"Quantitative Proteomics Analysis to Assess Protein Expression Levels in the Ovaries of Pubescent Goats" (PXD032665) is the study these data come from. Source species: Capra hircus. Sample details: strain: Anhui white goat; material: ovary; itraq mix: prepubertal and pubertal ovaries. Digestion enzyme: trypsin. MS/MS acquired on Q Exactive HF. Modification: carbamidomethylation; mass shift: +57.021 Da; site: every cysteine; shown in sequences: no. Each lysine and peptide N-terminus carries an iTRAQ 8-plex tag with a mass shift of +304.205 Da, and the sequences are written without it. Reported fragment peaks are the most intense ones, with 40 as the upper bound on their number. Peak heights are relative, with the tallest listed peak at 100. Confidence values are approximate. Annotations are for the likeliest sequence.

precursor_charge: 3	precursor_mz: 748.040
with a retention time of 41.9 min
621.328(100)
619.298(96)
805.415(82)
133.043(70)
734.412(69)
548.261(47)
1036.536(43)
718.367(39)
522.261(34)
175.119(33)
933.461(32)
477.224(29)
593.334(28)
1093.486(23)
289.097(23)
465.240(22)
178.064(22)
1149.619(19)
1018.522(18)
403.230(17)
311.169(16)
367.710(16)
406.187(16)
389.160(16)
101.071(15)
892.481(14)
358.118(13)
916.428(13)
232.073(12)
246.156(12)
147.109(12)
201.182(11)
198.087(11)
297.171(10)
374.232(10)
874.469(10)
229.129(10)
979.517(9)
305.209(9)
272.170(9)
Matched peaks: 175.119 -> y_1 +R | 246.156 -> y_2 +A | 406.187 -> y_3 +C | 477.224 -> y_4 +A | 548.261 -> y_5 +A | 619.298 -> y_6 +A | 718.367 -> y_7 +V | 933.461 -> y_9 +QS | 1093.486 -> y_10 +C | 465.240 -> b_1 +C | 522.261 -> b_2 +G | 621.328 -> b_3 +V | 734.412 -> b_4 +L | 892.481 -> b_6 +AS | 979.517 -> b_7 +S | 1036.536 -> b_8 +G | 1149.619 -> b_9 +L | 229.129 -> y_2-NH3 | 389.160 -> y_3-NH3 | 916.428 -> y_9-NH3 | 874.469 -> b_6-H2O | 1018.522 -> b_8-H2O | 593.334 -> a_3 | 232.073 -> internal AC | 289.097 -> internal CQ | 101.071 -> imm(Q) | 133.043 -> imm(C(cam))
Call: CGVLASSGLCQSVAAACAR (prob. 99%)
Molecular formula: C83[13C]7H156N29[15N]O30S3; Backbone bonds with an ion: 16 of 18; Source protein: Microfibril associated protein 2 (MFAP2, A0A452F4U8); Measured neutral mass: 2241.098 Da